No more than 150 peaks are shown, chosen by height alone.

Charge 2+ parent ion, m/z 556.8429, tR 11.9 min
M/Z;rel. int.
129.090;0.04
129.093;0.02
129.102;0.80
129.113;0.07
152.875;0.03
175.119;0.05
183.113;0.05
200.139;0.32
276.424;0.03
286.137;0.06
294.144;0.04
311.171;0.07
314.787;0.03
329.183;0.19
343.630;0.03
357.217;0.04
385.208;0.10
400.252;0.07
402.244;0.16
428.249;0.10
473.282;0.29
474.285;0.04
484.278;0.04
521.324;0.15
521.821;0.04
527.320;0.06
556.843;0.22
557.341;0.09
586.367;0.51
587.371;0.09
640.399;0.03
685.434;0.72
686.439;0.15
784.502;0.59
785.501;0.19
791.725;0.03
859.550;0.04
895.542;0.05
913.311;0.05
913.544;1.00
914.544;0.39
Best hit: AKEVVLAGAVR
Match confidence: 0.99
Modified residues: none
Formula: C49H89N15O14
Monoisotopic mass: 1111.6713 Da
Mass error: -0.1 ppm
Explained intensity: 80%
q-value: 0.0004
Taxon: Eubacterium maltosivorans
Measured neutral mass: 1111.671 Da
Residues the ladder does not order: G8-V10
Peak assignments: Imm-R = 129.113; y1+ = 175.119; b2-NH3+ = 183.113; b2+ = 200.139; b3-H2O+ = 311.171; b3+ = 329.183; a4+ = 400.252; y4+ = 402.244; b4+ = 428.249; y5+ = 473.282; y5+ M+1 = 474.285; y10++ = 521.324; y10++ M+1 = 521.821; b5+ = 527.320; precursor++ = 556.843; precursor++ M+1 = 557.341; y6+ = 586.367; y6+ M+1 = 587.371; b6+ = 640.399; y7+ = 685.434; y7+ M+1 = 686.439; y8+ = 784.502; y8+ M+1 = 785.501; y9-H2O+ = 895.542; y9+ = 913.544; y9+ M+1 = 914.544

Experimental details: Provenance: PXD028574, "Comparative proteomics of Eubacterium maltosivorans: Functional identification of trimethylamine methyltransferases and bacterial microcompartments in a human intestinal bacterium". The sample was taken from Eubacterium maltosivorans. Cell pellets were sonicated, reduced (DTT), denatured (urea), alkylated (acrylamide), cleaned up by PAC on speedbeads, trypsin-digested overnight; peptides analysed by nanoLC-MS/MS on an Orbitrap Exploris 480. Sample conditions: material: cells; medium: basal medium with 2.5 g/L peptone and 2.5 g/L yeast extract; treatment: betaine; dose: 20 mM; time: late exponential phase. Digested with trypsin. MS/MS on Orbitrap Exploris 480, fragmentation by HCD.